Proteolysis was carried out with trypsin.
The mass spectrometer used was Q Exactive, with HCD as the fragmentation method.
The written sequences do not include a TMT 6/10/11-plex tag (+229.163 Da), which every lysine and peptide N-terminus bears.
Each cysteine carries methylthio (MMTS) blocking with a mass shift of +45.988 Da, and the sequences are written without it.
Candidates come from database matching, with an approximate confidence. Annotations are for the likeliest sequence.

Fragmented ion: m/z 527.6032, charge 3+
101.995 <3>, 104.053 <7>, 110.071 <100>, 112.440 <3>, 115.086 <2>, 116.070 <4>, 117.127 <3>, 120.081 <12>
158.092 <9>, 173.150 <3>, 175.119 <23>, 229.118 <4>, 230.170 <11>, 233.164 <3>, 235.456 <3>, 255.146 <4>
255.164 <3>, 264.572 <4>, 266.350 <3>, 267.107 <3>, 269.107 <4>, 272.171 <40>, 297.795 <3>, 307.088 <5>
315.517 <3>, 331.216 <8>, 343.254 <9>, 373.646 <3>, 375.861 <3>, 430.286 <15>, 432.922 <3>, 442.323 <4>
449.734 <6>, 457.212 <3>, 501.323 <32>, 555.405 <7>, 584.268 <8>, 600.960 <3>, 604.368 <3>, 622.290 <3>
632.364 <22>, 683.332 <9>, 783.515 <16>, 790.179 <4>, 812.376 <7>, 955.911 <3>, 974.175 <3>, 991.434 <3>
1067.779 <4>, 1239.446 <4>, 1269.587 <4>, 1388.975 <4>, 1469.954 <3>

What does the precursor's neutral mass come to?
It comes to 1579.788 Da, via (m/z − 1.00728) × 3.

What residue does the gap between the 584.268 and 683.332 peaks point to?
Between the peaks lies a gap of 99.064, matching valine (V), for which the residue mass is 99.068.

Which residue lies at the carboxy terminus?
Arginine, i.e. R.

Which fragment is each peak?
mz,ion
104.053,immonium M
110.071,immonium H
120.081,immonium F
158.092,y1-NH3
175.119,y1
229.118,int(EV)
230.170,whole tag
267.107,int(HE)
269.107,int(MH)
307.088,y2-NH3
331.216,b1
430.286,b2
449.734,b6++
501.323,b3
584.268,y4
604.368,a4
632.364,b4
683.332,y5
812.376,y6

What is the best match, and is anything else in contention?
TVAMHEVFLCR - firm, 99%